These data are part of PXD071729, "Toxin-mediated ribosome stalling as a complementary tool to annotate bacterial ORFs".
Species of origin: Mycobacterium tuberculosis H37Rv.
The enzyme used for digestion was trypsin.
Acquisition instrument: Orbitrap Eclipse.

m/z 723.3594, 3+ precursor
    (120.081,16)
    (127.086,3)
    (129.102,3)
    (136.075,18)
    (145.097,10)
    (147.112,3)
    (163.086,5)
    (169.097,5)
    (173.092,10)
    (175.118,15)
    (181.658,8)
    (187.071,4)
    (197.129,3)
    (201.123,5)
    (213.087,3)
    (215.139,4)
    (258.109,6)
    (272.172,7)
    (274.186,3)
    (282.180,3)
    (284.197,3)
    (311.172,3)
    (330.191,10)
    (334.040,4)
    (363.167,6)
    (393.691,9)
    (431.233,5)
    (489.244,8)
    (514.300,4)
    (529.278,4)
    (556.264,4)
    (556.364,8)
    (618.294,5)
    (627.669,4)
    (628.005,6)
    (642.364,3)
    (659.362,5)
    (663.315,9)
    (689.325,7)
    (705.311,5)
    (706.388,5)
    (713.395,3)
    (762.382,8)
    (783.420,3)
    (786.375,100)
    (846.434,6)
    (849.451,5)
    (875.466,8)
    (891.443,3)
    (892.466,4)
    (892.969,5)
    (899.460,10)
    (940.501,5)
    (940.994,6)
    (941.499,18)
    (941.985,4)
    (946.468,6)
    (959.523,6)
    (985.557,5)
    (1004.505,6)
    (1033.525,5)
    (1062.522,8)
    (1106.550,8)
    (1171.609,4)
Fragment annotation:
mz,ion
175.118,y1 +R
489.244,y4 +AQD
618.294,y5 +E
689.325,y6 +A
786.375,y7 +P
393.691,y7²⁺
899.460,y8 +L
1062.522,y9 +Y
173.092,b2 +TA
363.167,b3 +W(kyn)
846.434,b8
959.523,b9 +L
1106.550,b10 +M(ox)
529.278,b5-H2O
941.499,b9-H2O
145.097,a2
169.097,internal-PA
187.071,internal-EG
258.109,internal-AEG
282.180,internal-LPA
284.197,internal-GLL
431.233,internal-GLLM(ox)
136.075,Imm-Y
Hits:
- TAW(kyn)LAEGLLM(ox)YLPAEAQDR | 0.90
PTMs: oxidation to kynurenine on W3 and oxidation on M10
Molecular formula: C96H150N24O31S
Monoisotopic mass: 2167.0620 Da
Mass error: -2.6 ppm
Bond coverage: 11 of 18
Observed mass: 2167.056 Da
Order taken from the database: T1-A2, L4-L8, A16-D18